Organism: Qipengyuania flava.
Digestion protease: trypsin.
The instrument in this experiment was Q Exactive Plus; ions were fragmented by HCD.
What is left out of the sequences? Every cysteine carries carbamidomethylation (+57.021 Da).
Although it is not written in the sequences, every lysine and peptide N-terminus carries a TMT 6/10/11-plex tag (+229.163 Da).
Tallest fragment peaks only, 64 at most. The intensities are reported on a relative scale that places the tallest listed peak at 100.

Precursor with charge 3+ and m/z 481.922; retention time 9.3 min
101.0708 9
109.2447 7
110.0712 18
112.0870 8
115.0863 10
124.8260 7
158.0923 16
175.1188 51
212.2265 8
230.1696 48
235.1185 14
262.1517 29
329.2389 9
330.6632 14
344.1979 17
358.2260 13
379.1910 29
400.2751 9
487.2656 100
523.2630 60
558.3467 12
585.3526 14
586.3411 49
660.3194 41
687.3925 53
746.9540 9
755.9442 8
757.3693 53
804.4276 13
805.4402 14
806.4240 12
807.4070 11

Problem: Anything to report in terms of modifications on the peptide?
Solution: No reportable modification.

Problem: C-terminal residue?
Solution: R = arginine.

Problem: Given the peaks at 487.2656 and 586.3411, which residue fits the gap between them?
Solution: The residue mass of valine (V) is 99.0684, which matches the gap of 99.0755.

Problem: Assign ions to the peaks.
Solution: y1 (175.1188), y4 (523.2630), y5 (660.3194), y5(2+) (330.6632), y6 (757.3693), y6(2+) (379.1910), b1 (358.2260), b2 (487.2656), b3 (586.3411), b4 (687.3925), y1-NH3 (158.0923), a3 (558.3467), internal-PH (235.1185), immonium Q (101.0708), immonium H (110.0712), immonium R-NH3 (112.0870), cleaved tag (230.1696)

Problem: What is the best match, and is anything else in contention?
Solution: QEVTPHSNFR (prob. 99%)

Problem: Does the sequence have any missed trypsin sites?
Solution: The peptide contains none.

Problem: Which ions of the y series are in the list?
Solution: y1, y4, y5 and y6.

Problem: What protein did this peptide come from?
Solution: Carbamoyl phosphate synthase small chain (carA, A0A5P6NC81), residues 95 to 104.